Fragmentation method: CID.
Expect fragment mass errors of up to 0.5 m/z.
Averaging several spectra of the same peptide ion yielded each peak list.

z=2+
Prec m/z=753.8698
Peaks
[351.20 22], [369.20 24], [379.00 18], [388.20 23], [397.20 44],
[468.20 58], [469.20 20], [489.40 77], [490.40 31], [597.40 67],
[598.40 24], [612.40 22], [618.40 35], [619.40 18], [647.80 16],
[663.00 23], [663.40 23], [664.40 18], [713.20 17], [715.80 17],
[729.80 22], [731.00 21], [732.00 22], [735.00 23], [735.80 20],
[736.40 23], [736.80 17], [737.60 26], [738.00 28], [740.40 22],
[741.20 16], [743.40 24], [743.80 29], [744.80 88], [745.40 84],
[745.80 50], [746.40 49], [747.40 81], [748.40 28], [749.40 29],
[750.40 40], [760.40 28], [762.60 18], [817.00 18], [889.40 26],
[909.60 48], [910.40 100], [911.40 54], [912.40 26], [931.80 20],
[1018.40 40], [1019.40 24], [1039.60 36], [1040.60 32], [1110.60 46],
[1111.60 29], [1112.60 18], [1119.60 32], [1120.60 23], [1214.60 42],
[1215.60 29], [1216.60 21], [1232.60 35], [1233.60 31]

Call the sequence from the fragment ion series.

Precursor record: m/z 753.8698 | charge 2+ | neutral mass 1505.725 Da.

y series, reading in from the C-terminus, initial value water plus a proton (19.018):
y(n) 388.20: +369.18 = residues left unassigned
y(n) 489.40: +101.20 = T
y(n) 618.40: +129.00 = E
y(n) 747.40: +129.00 = E
y(n) 910.40: +163.00 = Y
y(n) 1039.60: +129.20 = E
y(n) 1110.60: +71.00 = A
From the final y ion to the whole peptide (MH+): 396.13 = residues left unassigned

b ions in order from the N-terminus, measured from a proton (1.007):
b(n) 397.20: +396.19 = residues left unassigned
b(n) 468.20: +71.00 = A
b(n) 597.40: +129.20 = E
b(n) 760.40: +163.00 = Y
b(n) 889.40: +129.00 = E
b(n) 1018.40: +129.00 = E
b(n) 1119.60: +101.20 = T
b(n) 1232.60: +113.00 = L/I
Remaining mass between the last b ion and MH+ - H2O: 256.12 = maybe K/Q + K/Q

So far the sequence reads [396.19 Da]AEYEETL[256.12 Da], with masses in place of the unread parts. I and L are not distinguished.

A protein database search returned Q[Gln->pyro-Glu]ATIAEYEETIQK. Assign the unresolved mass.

Q[Gln->pyro-Glu]ATI weighs 396.201, for the gap of 396.19.
QK weighs 256.154, for the gap of 256.12.
The whole peptide comes to 1505.725 Da, against 1505.725 measured.

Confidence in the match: 99%
Assignments:
m/z 388.20: y3 +IQK
m/z 489.40: y4 +T
m/z 618.40: y5 +E
m/z 747.40: y6 +E
m/z 910.40: y7 +Y
m/z 1039.60: y8 +E
m/z 1110.60: y9 +A
m/z 612.40: y10(2+) +I
m/z 663.00: y11(2+) +T
m/z 397.20: b4
m/z 468.20: b5 +A
m/z 597.40: b6 +E
m/z 760.40: b7 +Y
m/z 889.40: b8 +E
m/z 1018.40: b9 +E
m/z 1119.60: b10 +T
m/z 1232.60: b11 +I
m/z 743.40: b7-17
m/z 1214.60: b11-18
m/z 369.20: a4
m/z 744.80: precursor-18(2+)
m/z 469.20: b5+i
m/z 490.40: y4+i
m/z 598.40: b6+i
m/z 619.40: y5+i
m/z 748.40: y6+i
m/z 911.40: y7+i
m/z 1019.40: b9+i
m/z 1111.60: y9+i
m/z 1120.60: b10+i
m/z 1233.60: b11+i